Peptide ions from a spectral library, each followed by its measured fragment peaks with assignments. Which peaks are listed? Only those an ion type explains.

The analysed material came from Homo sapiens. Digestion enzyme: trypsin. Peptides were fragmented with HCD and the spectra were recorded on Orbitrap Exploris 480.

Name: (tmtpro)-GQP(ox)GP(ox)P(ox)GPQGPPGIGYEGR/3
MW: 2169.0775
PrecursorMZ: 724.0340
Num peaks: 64
112.087 2 R-NH3 immonium
136.076 3 Y immonium
143.082 6 int(P(ox)G-CO)
155.081 12 int(GP)
158.092 4 y1-NH3
171.076 13 int(P(ox)G)
175.119 7 y1
181.097 3 y3²⁺
198.124 4 int(PQ-CO)
199.108 3 int(P(ox)P(ox)-CO)
215.114 2 y2-NH3
226.119 12 int(PQ)
227.103 8 int(P(ox)P(ox))
232.140 18 y2
252.134 4 int(GPP)
283.140 7 int(GPQ)
284.124 15 int(P(ox)GP(ox))
305.215 4 tag ion
309.156 3 int(GPPG)
341.146 2 int(GP(ox)P(ox)G)
361.183 4 y3
362.236 21 b1
365.218 2 int(PPGI)
396.188 4 int(P(ox)GPQ)
397.172 2 int(P(ox)GP(ox)P(ox))
422.239 2 int(PPGIG)
424.717 7 y8²⁺
454.193 6 int(P(ox)GP(ox)P(ox)G)
462.300 18 a2
473.243 15 y9²⁺
490.294 100 b2
509.236 8 int(P(ox)P(ox)GPQ)
524.247 3 y4
564.240 2 y5-NH3
566.257 4 int(P(ox)P(ox)GPQG)
581.268 22 y5
603.342 5 b3
605.795 2 y12-NH3²⁺
632.369 7 a4
643.337 6 b4-NH3
660.364 67 b4
694.352 5 y6
699.344 4 y14²⁺
747.356 2 y15-NH3²⁺
751.374 15 y7
755.868 13 y15²⁺
773.411 2 b5
831.400 3 y8-NH3
848.426 40 y8
915.485 3 a7
927.468 4 y9-H2O
928.454 6 y9-NH3
943.481 13 b7
945.479 38 y9
985.476 4 y10-NH3
1002.501 45 y10
1113.533 10 y11-NH3
1130.559 5 y11
1168.592 2 b9
1225.610 3 b10
1227.609 14 y12
1284.633 10 y13
1380.657 3 y14-NH3
1397.682 18 y14
Confidence: fairly high, 90%

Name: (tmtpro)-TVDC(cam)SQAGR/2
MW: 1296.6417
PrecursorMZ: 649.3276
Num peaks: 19
112.087 14 R-NH3 immonium
157.108 12 y1-H2O
158.092 30 y1-NH3
175.119 92 y1
215.114 12 y2-NH3
232.141 14 y2
303.178 14 y3
305.215 31 tag ion
406.263 21 b1
414.209 6 y4-NH3
431.237 6 y4
505.331 13 b2
518.268 15 y5
620.358 28 b3
678.298 100 y6
780.390 7 b4
867.420 15 b5
892.392 12 y8
995.482 6 b6
Confidence: high, 99%